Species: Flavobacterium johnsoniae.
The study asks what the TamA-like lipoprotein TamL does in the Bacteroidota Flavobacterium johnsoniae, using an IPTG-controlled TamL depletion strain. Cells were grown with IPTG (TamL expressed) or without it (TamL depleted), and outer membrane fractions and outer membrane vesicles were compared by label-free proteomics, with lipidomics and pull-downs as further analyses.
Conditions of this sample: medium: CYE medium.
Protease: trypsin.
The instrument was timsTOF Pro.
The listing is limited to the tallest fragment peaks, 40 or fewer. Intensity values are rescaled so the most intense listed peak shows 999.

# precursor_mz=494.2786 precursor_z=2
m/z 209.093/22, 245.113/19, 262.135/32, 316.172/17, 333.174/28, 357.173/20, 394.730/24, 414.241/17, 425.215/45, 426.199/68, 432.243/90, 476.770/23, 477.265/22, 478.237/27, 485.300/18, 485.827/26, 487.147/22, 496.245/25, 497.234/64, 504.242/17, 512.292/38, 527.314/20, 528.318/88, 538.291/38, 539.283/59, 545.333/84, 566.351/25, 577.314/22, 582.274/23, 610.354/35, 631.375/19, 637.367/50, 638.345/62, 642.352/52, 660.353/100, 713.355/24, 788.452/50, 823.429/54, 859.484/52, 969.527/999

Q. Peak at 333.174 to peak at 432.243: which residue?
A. Observed 99.069, residue mass 99.068, matched to valine (V).

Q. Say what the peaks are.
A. 245.113 (y2-NH3+), 262.135 (y2+), 333.174 (y3+), 394.730 (y7++), 414.241 (y4-H2O+), 425.215 (b4-H2O+), 426.199 (b4-NH3+), 432.243 (y4+), 527.314 (y5-H2O+), 538.291 (b5-H2O+), 539.283 (b5-NH3+), 545.333 (y5+), 637.367 (b6-H2O+), 638.345 (b6-NH3+), 642.352 (y6-H2O+), 660.353 (y6+), 788.452 (y7+), 823.429 (b8-H2O+), 859.484 (y8+)

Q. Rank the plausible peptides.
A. QAKDIVADK
P(correct): 99%
Other possibilities: none in contention

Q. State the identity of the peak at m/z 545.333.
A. m/z 545.333 = y5+; the last 5 residues (IVADK), charge 1+.

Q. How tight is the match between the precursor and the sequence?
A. The deviation from the calculated m/z of 494.2771 is +3.0 ppm.